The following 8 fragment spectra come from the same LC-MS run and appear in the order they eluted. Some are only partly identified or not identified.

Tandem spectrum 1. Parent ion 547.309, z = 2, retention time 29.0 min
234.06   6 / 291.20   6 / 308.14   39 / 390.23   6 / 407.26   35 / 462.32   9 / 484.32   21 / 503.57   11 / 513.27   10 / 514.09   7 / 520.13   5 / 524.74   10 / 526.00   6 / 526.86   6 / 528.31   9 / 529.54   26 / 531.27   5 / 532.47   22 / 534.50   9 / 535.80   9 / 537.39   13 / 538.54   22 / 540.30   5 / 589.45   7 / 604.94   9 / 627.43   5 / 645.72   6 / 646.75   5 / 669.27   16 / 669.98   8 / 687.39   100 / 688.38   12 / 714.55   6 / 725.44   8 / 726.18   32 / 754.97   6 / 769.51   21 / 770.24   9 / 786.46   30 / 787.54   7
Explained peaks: 687.39 [y6] | 786.46 [y7] | 462.32 [y8++] | 308.14 [b2] | 407.26 [b3] | 769.51 [y7-NH3] | 291.20 [b2-NH3] | 390.23 [b3-NH3] | 538.54 [p-H2O++] | 688.38 [y6 M+1] | 787.54 [y7 M+1]
What it could be:
1) (+57.02)-LHVPTSQVR [0.30]
2) LH(+57.02)VPTSQVR [0.05]
3) something unlisted [0.65]
The site of the modification is ambiguous.
Precursor neutral mass: 1092.603 Da

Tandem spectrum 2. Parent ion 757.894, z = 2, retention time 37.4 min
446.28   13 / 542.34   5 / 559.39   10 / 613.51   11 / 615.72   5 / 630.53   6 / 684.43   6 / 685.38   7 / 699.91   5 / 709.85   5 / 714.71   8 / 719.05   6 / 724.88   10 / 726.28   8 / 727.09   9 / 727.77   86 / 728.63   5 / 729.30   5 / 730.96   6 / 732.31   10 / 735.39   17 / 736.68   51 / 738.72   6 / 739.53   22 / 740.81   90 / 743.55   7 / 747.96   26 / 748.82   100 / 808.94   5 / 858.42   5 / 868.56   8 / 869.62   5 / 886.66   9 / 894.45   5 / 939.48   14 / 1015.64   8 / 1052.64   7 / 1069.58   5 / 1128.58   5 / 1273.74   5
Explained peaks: 446.28 [y3] | 559.39 [y4] | 630.53 [y5] | 886.66 [y7] | 1015.64 [y8] | 1273.74 [y10] | 1069.58 [b9] | 542.34 [y4-NH3] | 613.51 [y5-NH3] | 739.53 [b6-H2O] | 939.48 [b8-NH3] | 1052.64 [b9-NH3] | 868.56 [b7-NH3 or y7-H2O] | 748.82 [p-H2O++]
What it could be:
1) QLEEEQQALQK(+43.01)K [0.85]
2) something unlisted [0.15]
Elemental formula: C63H107N19O24
Theoretical neutral mass: 1513.7736 Da
Cleavages seen: 6 of 11
Precursor neutral mass: 1513.773 Da
Order not shown by the fragments: Q1-L2, Q10-K12

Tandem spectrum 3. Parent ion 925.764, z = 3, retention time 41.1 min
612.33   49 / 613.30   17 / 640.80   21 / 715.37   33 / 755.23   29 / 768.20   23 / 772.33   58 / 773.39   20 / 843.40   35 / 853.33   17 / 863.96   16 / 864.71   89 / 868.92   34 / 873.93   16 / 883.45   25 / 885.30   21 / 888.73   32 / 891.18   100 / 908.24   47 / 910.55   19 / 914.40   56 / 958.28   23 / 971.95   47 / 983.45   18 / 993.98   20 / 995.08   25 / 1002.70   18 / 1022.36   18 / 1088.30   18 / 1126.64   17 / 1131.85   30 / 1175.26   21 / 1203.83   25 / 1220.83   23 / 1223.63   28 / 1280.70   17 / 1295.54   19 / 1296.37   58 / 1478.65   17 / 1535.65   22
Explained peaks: 715.37 [y7] | 772.33 [y8] | 843.40 [y9] | 1126.64 [y12] | 1223.63 [y13] | 612.33 [y13++] | 1280.70 [y14] | 640.80 [y14++] | 888.73 [y19++] | 995.08 [y21++] | 1088.30 [y23++] | 1131.85 [y24++] | 1175.26 [y25++] | 1203.83 [y26++] | 1295.54 [y28++] | 883.45 [y29+++] | 910.55 [b20++] | 1002.70 [b22++] | 983.45 [b11-NH3] | 768.20 [b17-H2O++ or b17-NH3++] | 773.39 [y8 M+1]
What it could be:
1) QGPSGSSGERGPP(+15.99)GPMGPP(+15.99)GLAGPP(+15.99)GESGR [0.30]
2) something unlisted [0.70]
Precursor neutral mass: 2774.270 Da

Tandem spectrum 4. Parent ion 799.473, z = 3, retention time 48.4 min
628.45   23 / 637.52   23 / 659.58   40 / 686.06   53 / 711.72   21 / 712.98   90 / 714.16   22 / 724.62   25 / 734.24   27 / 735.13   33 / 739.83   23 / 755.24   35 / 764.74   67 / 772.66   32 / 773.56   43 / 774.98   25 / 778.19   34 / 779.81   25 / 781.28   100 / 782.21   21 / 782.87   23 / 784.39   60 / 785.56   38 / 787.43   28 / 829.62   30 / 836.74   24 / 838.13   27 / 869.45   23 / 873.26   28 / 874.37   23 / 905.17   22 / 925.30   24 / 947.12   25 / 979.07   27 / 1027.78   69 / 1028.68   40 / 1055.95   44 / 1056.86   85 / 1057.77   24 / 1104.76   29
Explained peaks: no ion series assigned
What it could be: no reliable match
Precursor neutral mass: 2395.397 Da

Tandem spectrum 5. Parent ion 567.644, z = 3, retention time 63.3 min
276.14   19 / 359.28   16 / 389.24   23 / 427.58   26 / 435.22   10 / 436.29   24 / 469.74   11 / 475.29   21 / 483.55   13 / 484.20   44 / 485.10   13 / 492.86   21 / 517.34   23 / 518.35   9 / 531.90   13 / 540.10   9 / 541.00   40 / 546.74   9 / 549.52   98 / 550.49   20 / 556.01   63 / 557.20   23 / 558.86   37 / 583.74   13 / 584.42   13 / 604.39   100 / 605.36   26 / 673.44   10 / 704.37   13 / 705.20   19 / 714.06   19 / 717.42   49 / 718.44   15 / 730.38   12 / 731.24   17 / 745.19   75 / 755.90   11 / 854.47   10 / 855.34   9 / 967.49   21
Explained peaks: 276.14 [y2] | 389.24 [y3] | 517.34 [y4] | 604.39 [y5] | 717.42 [y6] | 359.28 [y6++] | 730.38 [y12++] | 436.29 [b7++] | 492.86 [b8++] | 549.52 [b9++] | 967.49 [b8-NH3] | 704.37 [b12-H2O++] | 484.20 [b8-H2O++ or b8-NH3++] | 518.35 [y4 M+1] | 605.36 [y5 M+1] | 718.44 [y6 M+1]
What it could be:
1) QLEEK(+43.01)EALISQLTR [0.75]
2) (+43.01)-QLEEKEALISQLTR [0.10]
3) something unlisted [0.15]
The site of the modification is ambiguous.
Precursor neutral mass: 1699.910 Da

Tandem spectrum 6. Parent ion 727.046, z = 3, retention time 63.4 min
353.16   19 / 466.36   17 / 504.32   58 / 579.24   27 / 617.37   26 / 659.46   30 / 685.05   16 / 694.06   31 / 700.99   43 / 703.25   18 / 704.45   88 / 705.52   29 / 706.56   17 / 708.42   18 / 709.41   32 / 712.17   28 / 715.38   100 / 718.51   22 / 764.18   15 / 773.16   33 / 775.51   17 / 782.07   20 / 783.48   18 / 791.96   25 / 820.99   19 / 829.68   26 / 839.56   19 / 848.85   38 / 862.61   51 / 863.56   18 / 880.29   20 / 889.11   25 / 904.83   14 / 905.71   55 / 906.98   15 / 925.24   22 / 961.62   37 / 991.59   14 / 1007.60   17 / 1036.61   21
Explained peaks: 504.32 [y4] | 617.37 [y5] | 704.45 [y6] | 775.51 [y7] | 862.61 [y8] | 991.59 [y9] | 791.96 [y13++] | 848.85 [y14++] | 904.83 [y15++] | 961.62 [y16++] | 659.46 [b10++] | 703.25 [b11++] | 782.07 [b13++] | 889.11 [b15++] | 466.36 [b4-H2O] | 708.42 [b6-NH3] | 1007.60 [b8-H2O] | 694.06 [b11-H2O++] | 773.16 [b13-H2O++] | 829.68 [b14-H2O++] | 353.16 [b3-H2O or y6++] | 705.52 [y6 M+1] | 863.56 [y8 M+1]
What it could be:
1) EQILLQK(+57.02)DYESASLTEVR [0.45]
2) EQILLQKD(+57.02)YESASLTEVR [0.25]
3) something unlisted [0.30]
The site of the modification is ambiguous.
Precursor neutral mass: 2178.116 Da

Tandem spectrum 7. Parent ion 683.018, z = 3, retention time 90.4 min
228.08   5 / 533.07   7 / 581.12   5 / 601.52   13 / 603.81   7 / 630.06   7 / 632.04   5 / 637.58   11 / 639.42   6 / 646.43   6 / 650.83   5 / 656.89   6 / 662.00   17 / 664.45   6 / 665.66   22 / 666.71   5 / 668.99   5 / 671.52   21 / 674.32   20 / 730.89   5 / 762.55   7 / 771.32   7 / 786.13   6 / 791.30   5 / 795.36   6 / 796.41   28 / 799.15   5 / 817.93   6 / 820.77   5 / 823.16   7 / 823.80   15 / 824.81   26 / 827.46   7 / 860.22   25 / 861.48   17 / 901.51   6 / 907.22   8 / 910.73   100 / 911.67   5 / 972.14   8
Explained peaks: 601.52 [y10++] | 630.06 [y11++] | 665.66 [y12++] | 730.89 [y13++] | 795.36 [y14++] | 860.22 [y15++] | 910.73 [y16++] | 228.08 [b2]
What it could be:
1) NLTEEMAGLD(+57.02)ENIAKLTK [0.15]
2) NLTEEMAGLDE(+57.02)NIAKLTK [0.10]
3) NLTEEMAGLDENIAK(+57.02)LTK [0.10]
4) something unlisted [0.65]
The site of the modification is ambiguous.
Precursor neutral mass: 2046.032 Da

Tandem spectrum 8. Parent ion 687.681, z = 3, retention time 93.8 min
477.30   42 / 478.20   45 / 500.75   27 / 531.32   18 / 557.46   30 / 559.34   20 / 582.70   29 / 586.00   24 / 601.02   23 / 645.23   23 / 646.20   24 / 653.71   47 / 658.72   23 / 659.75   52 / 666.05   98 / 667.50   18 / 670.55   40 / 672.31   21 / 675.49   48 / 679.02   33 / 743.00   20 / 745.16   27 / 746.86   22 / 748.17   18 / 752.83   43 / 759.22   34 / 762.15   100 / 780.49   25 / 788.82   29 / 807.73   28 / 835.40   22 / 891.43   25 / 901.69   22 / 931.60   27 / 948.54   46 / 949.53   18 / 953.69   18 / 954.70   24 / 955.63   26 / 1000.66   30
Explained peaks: 891.43 [y6] | 948.54 [y7] | 531.32 [y8++] | 752.83 [y12++] | 901.69 [b8] | 1000.66 [b9] | 500.75 [b9++] | 557.46 [b10++] | 586.00 [b11++] | 931.60 [y7-NH3] | 949.53 [y7 M+1]
What it could be:
1) (+57.02)-TNATITELVIGNEYYFR [0.30]
2) something unlisted [0.70]
Precursor neutral mass: 2060.021 Da

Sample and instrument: In terms of species, the sample is from Mus musculus. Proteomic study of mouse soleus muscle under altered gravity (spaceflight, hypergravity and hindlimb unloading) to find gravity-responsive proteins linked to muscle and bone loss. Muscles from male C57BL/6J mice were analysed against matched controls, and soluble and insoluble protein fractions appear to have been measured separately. Conditions of this sample: strain: C57BL/6J; material: soleus muscle; treatment: hypergravity. Peptides were produced with trypsin as the protease. The mass spectrometer used for acquisition was LTQ Orbitrap Elite. Fragment tolerance: 0.5 m/z.